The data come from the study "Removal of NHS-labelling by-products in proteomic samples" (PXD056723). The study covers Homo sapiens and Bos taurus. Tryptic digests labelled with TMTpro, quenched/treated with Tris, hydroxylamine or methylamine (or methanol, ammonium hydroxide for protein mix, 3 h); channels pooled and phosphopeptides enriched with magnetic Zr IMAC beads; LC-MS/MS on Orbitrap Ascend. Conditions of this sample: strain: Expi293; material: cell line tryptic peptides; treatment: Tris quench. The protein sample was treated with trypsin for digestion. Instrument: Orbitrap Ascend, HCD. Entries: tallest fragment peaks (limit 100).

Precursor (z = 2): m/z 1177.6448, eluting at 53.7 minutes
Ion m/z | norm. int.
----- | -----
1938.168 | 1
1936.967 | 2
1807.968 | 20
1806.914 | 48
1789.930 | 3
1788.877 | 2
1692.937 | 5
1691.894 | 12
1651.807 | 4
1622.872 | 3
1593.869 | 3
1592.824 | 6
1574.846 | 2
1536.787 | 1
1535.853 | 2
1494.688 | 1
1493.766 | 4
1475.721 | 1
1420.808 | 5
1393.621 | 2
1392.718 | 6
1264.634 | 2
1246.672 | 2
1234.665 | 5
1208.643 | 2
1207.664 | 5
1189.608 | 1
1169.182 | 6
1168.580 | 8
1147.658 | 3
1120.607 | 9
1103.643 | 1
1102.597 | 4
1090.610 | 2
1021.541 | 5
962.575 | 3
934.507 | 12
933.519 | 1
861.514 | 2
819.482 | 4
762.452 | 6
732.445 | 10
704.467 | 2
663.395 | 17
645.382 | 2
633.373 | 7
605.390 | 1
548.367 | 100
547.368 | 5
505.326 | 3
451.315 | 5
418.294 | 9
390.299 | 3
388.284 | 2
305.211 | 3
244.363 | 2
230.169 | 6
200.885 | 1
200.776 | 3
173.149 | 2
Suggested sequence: [TMTpro]-LSQVSDSVSGQTVVDPK[TMTpro] 99%
Mods: a TMTpro tag on the N-terminus and a TMTpro tag on K17
Chemical formula: C89[13C]14H174N22[15N]4O35
Mass error: -10.0 ppm
Explained intensity: 69%
Observed mass: 2353.275 Da
Identified fragments: 451.315 (y1) | 548.367 (y2) | 663.395 (y3) | 762.452 (y4) | 962.575 (y6) | 1147.658 (y8) | 418.294 (b1) | 505.326 (b2) | 732.445 (b4) | 819.482 (b5) | 934.507 (b6) | 1021.541 (b7) | 1120.607 (b8) | 1392.718 (b11) | 1493.766 (b12) | 1592.824 (b13) | 1691.894 (b14) | 1806.914 (b15) | 645.382 (y3-H2O) | 1102.597 (b8-H2O) | 390.299 (a1) | 605.390 (a3) | 305.211 (whole tag)